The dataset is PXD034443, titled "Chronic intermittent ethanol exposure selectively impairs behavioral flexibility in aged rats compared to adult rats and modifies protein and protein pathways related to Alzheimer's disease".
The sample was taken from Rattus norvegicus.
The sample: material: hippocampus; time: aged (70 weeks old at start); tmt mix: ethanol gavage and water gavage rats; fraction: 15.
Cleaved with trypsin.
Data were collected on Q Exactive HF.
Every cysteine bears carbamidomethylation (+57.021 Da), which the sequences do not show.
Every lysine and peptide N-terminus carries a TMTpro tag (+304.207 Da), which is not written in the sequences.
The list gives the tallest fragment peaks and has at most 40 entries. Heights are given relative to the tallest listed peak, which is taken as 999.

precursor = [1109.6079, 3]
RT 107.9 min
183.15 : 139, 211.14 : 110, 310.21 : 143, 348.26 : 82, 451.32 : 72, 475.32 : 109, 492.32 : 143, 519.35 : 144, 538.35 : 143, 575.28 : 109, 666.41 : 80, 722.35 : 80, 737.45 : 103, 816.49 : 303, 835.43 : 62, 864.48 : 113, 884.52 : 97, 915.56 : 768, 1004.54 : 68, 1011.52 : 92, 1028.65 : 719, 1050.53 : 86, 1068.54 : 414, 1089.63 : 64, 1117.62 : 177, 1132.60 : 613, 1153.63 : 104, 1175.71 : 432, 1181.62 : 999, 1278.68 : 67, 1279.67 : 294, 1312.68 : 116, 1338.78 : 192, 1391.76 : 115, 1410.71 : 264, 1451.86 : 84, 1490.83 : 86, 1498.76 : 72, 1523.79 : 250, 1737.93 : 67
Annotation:
451.32: y1
475.32: b2
538.35: y2
666.41: y3
737.45: y4
816.49: b5
884.52: y5
915.56: b6
1028.65: b7
1175.71: b8
1312.68: y9
1338.78: b9
1451.86: b10
1498.76: y10
Best hit: VAPPFVLFYLIYTWGNQEFAQSK
Estimated confidence: 0.99
Modified residues: only the fixed ones | Elemental formula: C150[13C]14H238N30[15N]4O39 | Calculated monoisotopic mass: 3325.8037 Da | Precursor error: -0.5 ppm | Intensity explained: 40% | Bond coverage: 14 of 22 | Species: Rattus norvegicus | Observed mass: 3325.802 Da